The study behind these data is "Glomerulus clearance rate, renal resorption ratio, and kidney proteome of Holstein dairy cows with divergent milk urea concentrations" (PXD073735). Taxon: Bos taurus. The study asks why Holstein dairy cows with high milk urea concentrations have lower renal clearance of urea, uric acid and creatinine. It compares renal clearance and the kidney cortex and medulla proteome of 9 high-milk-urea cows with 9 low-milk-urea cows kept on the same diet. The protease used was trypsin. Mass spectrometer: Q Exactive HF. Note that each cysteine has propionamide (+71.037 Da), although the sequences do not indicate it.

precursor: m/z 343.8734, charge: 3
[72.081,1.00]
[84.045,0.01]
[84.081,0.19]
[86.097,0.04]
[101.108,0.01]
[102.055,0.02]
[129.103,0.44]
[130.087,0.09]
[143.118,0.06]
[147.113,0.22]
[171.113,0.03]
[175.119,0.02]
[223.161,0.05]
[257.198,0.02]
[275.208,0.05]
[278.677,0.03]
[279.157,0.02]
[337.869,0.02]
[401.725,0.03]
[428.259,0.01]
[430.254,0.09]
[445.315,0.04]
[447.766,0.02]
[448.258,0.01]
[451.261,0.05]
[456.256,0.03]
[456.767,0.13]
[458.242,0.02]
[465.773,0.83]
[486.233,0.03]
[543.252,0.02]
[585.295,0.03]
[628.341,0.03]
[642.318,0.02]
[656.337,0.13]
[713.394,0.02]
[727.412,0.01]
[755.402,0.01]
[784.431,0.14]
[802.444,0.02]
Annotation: y1 147.113, y2 275.208, y4 445.315, y4++ 223.161, y7++ 430.254, y8++ 465.773, b2 171.113, b4 456.256, b5 585.295, b6 642.318, b7 755.402, y1-H2O 129.103, y1-NH3 130.087, y2-H2O 257.198, y5-H2O++ 278.677, y8-H2O++ 456.767, a2 143.118, a4 428.259, a7 727.412, parent-H2O+++ 337.869, int(AREE) 486.233, immonium V 72.081, immonium E-H2O 84.045, immonium K-NH3 84.081, immonium L/I 86.097, immonium K 101.108, immonium E 102.055
Proposed peptide: VAREEGLKK [0.99]
Calculated mass: 1028.5978 Da
Intensity explained: 87%
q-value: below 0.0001
From protein: Mitochondrial dicarboxylate carrier (SLC25A10, A0AAA9TQD3)
Order not fixed by the main ion series: R3-E4